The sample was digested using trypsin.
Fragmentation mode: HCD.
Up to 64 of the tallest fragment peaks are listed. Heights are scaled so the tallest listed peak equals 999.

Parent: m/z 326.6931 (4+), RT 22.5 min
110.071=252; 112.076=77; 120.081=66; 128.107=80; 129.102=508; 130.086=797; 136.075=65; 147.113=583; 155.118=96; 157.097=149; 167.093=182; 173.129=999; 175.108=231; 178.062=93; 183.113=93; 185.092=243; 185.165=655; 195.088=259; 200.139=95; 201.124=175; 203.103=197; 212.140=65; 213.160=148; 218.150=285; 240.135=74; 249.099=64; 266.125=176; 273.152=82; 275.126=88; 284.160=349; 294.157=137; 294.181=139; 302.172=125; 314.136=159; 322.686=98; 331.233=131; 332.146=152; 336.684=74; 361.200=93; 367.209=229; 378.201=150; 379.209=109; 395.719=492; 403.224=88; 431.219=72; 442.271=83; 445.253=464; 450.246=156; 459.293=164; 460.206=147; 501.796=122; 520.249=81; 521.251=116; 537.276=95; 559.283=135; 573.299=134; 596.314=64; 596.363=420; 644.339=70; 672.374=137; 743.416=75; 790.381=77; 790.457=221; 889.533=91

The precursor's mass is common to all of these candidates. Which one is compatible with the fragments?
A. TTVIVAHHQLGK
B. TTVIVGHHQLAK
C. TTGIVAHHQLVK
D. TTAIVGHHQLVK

TTVIVGHHQLAK, labeled B. Matched b and y ions by option: 6 for A, 10 for B, 3 for C and 3 for D.

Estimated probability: 0.99
Labelled peaks:
  147.113 y1 +K
  218.150 y2 +A
  331.233 y3 +L
  459.293 y4 +Q
  367.209 y6++ +HH
  395.719 y7++ +G
  445.253 y8++ +V
  501.796 y9++ +I
  203.103 b2 +TT
  302.172 b3 +V
  129.102 y1-H2O
  130.086 y1-NH3
  200.139 y2-H2O
  201.124 y2-NH3
  442.271 y4-NH3
  185.092 b2-H2O
  284.160 b3-H2O
  175.108 a2
  157.097 internal-VG
  167.093 internal-GH-CO
  185.165 internal-VI-CO
  195.088 internal-GH
  213.160 internal-VI
  266.125 internal-HQ
  275.126 internal-HH
  294.157 internal-VGH
  332.146 internal-GHH
  379.209 internal-HQL
  450.246 internal-HQLA
  460.206 internal-GHHQ
  110.071 H immonium